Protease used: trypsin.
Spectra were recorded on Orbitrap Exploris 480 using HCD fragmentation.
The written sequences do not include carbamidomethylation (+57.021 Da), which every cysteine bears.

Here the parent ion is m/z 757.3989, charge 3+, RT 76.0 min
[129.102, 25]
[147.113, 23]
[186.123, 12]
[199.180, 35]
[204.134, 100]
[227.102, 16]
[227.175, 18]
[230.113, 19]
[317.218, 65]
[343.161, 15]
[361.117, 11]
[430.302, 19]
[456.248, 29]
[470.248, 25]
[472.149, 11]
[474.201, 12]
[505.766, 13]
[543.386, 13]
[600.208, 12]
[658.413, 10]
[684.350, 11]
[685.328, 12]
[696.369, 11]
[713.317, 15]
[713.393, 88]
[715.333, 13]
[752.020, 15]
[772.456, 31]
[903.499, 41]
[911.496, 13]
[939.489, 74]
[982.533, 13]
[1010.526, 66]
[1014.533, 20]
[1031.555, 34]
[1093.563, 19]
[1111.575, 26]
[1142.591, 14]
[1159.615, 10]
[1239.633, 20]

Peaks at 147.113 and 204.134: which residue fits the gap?
Difference 57.021, in line with glycine (G) (residue mass 57.021).

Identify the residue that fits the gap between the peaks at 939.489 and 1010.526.
The residue matching the gap of 71.037 is alanine (A), residue mass 71.037.

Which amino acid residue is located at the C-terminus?
Residue: lysine (K).

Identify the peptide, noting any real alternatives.
LLTRDNPEATQQMNDLIIGK - high

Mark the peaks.
147.11 = y1; 204.13 = y2; 317.22 = y3; 430.30 = y4; 543.39 = y5; 658.41 = y6; 772.46 = y7; 903.50 = y8; 1031.56 = y9; 1159.62 = y10; 227.18 = b2; 713.39 = b6; 939.49 = b8; 470.25 = b8(2+); 1010.53 = b9; 505.77 = b9(2+); 1111.58 = b10; 1239.63 = b11; 684.35 = b12(2+); 129.10 = y1-H2O; 186.12 = y2-H2O; 1014.53 = y9-NH3; 1142.59 = y10-NH3; 696.37 = b6-NH3; 1093.56 = b10-H2O; 199.18 = a2; 911.50 = a8; 982.53 = a9; 227.10 = int PE; 230.11 = int TQ; 343.16 = int NDL; 361.12 = int MND; 456.25 = int NDLI; 474.20 = int MNDL

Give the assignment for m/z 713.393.
The m/z 713.393 peak is b6, meaning the first 6 residues (LLTRDN), charge 1+.

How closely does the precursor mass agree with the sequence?
The theoretical value, m/z 757.3985, yields a relative error of +0.5 ppm.